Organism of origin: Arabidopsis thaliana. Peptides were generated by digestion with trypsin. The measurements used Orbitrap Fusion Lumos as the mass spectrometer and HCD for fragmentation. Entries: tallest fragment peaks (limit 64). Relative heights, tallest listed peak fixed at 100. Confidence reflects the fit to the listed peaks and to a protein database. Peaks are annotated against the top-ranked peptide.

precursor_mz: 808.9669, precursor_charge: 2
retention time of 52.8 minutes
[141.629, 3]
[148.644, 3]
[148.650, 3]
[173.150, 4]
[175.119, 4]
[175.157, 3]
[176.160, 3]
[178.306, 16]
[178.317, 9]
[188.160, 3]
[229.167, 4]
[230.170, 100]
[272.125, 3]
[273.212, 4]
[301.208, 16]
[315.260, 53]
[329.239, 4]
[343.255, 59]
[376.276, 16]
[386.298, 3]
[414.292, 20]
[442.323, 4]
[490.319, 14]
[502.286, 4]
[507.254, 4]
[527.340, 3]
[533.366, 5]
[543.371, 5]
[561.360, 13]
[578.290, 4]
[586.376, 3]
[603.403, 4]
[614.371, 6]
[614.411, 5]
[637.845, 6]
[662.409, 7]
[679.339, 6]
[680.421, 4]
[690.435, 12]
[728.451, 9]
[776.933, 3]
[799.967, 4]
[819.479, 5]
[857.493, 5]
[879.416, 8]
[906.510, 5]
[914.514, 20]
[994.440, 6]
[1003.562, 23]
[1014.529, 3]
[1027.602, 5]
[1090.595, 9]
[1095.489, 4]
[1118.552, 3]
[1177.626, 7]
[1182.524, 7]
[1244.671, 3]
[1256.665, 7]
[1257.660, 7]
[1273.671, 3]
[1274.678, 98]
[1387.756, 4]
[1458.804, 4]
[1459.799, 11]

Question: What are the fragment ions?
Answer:
376.276  y1
490.319  y2
603.403  y3
690.435  y4
819.479  y5
906.510  y6
1003.562  y7
502.286  y7 2+
1090.595  y8
1177.626  y9
1274.678  y10
637.845  y10 2+
343.255  b1
527.340  b3
614.371  b4
1014.529  b8
586.376  y3-NH3
1256.665  y10-H2O
1257.660  y10-NH3
315.260  a1
799.967  precursor-H2O 2+
272.125  int. PSS
230.170  tag ion

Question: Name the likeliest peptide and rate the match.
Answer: (tmt)-IPSSPSESLNK(tmt) - 0.99

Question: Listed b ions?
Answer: b1, b3, b4 and b8.

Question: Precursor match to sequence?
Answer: Using the theoretical m/z of 808.9666, one obtains an error of +0.3 ppm.

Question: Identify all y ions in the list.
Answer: y1, y2, y3, y4, y5, y6, y7, y8, y9 and y10.

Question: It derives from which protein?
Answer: Early nodulin-like protein 13 (ENODL13, Q8LC95), residues 37 to 47.